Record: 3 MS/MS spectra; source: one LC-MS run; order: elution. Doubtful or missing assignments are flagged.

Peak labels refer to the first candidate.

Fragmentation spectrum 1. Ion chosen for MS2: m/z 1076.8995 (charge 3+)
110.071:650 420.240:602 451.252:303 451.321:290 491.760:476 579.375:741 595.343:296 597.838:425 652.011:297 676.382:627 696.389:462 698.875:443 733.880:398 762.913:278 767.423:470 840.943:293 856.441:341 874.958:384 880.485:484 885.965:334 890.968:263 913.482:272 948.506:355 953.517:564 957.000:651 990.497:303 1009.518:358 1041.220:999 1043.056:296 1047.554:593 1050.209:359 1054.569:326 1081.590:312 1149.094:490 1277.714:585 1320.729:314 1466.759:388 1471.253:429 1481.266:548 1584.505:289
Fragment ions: y1 at 451.32; y2 at 579.38; b1 at 420.24; b3 at 696.39; b4 at 767.42; b7 at 1081.59; b10-H2O at 1320.73
Proposed sequence: [TMTpro]-DLYANTVLSGGTTMYP[Oxidation]GIADRMQK[TMTpro] picked at isotope +2
P(correct): 0.40
Other possibilities: [TMTpro]-DLYANTVLSGGTTMYPGIADRM[Oxidation]QK[TMTpro] picked at isotope +2 - 0.30; [TMTpro]-DLYANTVLSGGTTM[Oxidation]YPGIADRMQK[TMTpro] picked at isotope +2 - 0.20
The fragments leave the site open.
Observed mass: 3227.677 Da (M+2 peak)

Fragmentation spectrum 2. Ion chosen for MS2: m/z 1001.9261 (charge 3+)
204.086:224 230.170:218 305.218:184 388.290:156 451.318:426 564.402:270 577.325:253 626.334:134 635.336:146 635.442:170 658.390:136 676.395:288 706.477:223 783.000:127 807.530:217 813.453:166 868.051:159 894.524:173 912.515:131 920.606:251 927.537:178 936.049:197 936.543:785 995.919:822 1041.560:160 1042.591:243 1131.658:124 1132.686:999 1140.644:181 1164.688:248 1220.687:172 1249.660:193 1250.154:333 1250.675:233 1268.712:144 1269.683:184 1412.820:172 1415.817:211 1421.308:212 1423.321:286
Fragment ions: -
Proposed sequence: no peptide assigned
Observed mass: 3002.756 Da

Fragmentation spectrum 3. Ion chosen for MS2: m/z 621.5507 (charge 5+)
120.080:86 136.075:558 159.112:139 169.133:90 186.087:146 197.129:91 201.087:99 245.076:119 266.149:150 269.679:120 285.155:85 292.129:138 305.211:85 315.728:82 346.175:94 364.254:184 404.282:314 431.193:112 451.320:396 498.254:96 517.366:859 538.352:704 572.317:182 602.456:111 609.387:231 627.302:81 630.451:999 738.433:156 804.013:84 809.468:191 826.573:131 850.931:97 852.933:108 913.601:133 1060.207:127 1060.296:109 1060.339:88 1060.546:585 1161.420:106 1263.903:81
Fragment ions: y1 at 451.32; y2 at 538.35; y2++ at 269.68; y3 at 609.39; y4 at 738.43; y5 at 809.47; b1 at 404.28; b2 at 517.37; b3 at 630.45; b5 at 826.57; b6 at 913.60; a3 at 602.46; internal PV-CO at 169.13; internal GQ at 186.09; internal PV at 197.13; internal AE at 201.09; internal DE at 245.08; internal QVG at 285.16; internal YQ at 292.13; internal PVSVD at 498.25; internal PVSVDE at 627.30; immonium Y at 136.08
Proposed sequence: [TMTpro]-VILPVSVDEYQVGQLYSVAEASK[TMTpro] picked at isotope +1
P(correct): 0.90
Other possibilities: none close
Mods: a TMTpro tag on the N-terminus and a TMTpro tag on K23
Theoretical neutral mass: 3101.7146 Da
Taxon: Homo sapiens
Observed mass: 3102.717 Da (M+1 peak)

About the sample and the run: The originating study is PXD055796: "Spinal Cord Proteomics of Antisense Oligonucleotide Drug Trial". Species sampled: Homo sapiens. Sample conditions: run type: fraction series; material: spinal cord tissue; extract: high-pH reversed-phase peptide fraction; fraction: 06. The peptides result from digestion with trypsin. Acquisition: HCD on Orbitrap Astral.